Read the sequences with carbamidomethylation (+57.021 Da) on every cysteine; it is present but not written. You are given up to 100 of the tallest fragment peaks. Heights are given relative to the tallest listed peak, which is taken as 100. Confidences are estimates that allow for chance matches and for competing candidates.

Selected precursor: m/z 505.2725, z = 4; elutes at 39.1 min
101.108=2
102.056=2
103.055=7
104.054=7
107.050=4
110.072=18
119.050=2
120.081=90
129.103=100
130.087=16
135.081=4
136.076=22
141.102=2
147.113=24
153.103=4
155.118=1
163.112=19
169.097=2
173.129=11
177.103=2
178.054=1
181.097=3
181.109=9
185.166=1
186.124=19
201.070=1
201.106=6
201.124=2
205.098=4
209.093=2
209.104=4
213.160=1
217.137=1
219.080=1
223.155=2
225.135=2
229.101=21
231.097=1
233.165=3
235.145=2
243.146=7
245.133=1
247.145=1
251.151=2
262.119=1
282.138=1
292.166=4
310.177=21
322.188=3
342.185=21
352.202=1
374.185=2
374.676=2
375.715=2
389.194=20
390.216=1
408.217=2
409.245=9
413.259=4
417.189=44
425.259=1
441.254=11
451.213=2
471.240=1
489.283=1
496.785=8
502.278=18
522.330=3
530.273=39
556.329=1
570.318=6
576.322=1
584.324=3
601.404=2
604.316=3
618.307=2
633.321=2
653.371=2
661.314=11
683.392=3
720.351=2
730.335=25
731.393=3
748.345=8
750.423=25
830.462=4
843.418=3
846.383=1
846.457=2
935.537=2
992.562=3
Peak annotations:
y1+ 147.113
y2+ 310.177
y3+ 409.245
y4+ 522.330
y5+ 653.371
y6+ 750.423
y6++ 375.715
y8+ 935.537
y9+ 992.562
y9++ 496.785
y10++ 570.318
y1-H2O+ 129.103
y1-NH3+ 130.087
y2-H2O+ 292.166
b2-H2O+ 209.093
b4-H2O+ 417.189
b5-H2O+ 530.273
b6-H2O+ 661.314
b7-H2O+ 748.345
b7-H2O++ 374.676
a1+ 102.056
int PA-CO 141.102
int PA 169.097
int SL-CO 173.129
int FG-CO 177.103
int AH-CO 181.109
int IV-CO 185.166
int GK 186.124
int MS-H2O 201.070
int PM-CO 201.106
int SL 201.124
int FG 205.098
int AH 209.104
int IV 213.160
int LM-CO 217.137
int MS 219.080
int HL-CO 223.155
int PM 229.101
int GGK 243.146
int LM 245.133
int HL 251.151
int FGG 262.119
int AHL 322.188
int PMI 342.185
int FGGK 390.216
int PMIV 441.254
int PMIVY 604.316
imm. K 101.108
imm. M 104.054
imm. H 110.072
imm. F 120.081
imm. Y 136.076
Best match: EPAHLMSLFGGKPMIVYK
Certainty: 99%
Mods: none
Monoisotopic mass: 2017.0529 Da
Precursor error: +3.9 ppm
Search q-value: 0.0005
From protein: Gelsolin (GSN, Q28372)
Taxon: Equus caballus
Neutral mass: 2017.061 Da
Residues whose order the peaks leave open: E1-L8, G11-K12

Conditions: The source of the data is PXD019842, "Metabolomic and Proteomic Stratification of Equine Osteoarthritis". Organism: Equus caballus. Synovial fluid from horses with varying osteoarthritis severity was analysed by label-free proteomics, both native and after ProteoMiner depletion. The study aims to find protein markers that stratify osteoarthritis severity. Sample conditions: material: synovial fluid; extract: native (no depletion). The proteins underwent trypsin digestion. Recorded on Q Exactive.